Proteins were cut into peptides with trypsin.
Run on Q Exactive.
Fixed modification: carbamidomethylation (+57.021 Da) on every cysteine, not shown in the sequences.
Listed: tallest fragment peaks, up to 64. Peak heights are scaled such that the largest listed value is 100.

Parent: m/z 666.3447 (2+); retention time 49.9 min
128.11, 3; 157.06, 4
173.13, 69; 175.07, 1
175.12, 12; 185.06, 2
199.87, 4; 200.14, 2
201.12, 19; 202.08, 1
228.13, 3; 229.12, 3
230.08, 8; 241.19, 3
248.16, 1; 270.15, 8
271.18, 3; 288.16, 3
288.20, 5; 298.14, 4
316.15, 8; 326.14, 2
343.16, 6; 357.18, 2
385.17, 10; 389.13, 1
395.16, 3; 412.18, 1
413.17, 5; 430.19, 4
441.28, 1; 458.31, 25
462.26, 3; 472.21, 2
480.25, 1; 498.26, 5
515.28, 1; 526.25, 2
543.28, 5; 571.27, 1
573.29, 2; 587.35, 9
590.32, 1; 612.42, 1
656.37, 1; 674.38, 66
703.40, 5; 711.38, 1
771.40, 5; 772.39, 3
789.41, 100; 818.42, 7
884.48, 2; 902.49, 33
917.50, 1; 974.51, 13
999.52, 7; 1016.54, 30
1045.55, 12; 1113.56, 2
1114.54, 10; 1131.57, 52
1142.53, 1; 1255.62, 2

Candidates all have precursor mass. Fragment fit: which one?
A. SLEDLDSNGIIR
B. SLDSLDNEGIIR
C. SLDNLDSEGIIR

Candidate C. Matched ions (b and y): 5 for A, 8 for B and 13 for C.

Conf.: 99%
Peak annotations:
m/z 175.12: y1
m/z 288.20: y2
m/z 458.31: y4
m/z 587.35: y5
m/z 674.38: y6
m/z 789.41: y7
m/z 902.49: y8
m/z 1016.54: y9
m/z 1131.57: y10
m/z 201.12: b2
m/z 316.15: b3
m/z 430.19: b4
m/z 543.28: b5
m/z 271.18: y2-NH3
m/z 441.28: y4-NH3
m/z 656.37: y6-H2O
m/z 771.40: y7-H2O
m/z 772.39: y7-NH3
m/z 884.48: y8-H2O
m/z 999.52: y9-NH3
m/z 1113.56: y10-H2O
m/z 1114.54: y10-NH3
m/z 298.14: b3-H2O
m/z 412.18: b4-H2O
m/z 413.17: b4-NH3
m/z 526.25: b5-NH3
m/z 173.13: a2
m/z 288.16: a3
m/z 200.14: internal NL-CO
m/z 202.08: internal DN-CO
m/z 228.13: internal NL
m/z 229.12: internal LD
m/z 230.08: internal DN
m/z 343.16: internal LDN
m/z 389.13: internal DSEG
Likely interfering peptide: SSIAGVDLQDVTK, charge 2, m/z 666.85; its peaks: b2 175.07, y2 248.16, y4 462.26, b6 515.28, y5 590.32, y6 703.40, y7 818.42, y8 917.50, y9 974.51, y10 1045.55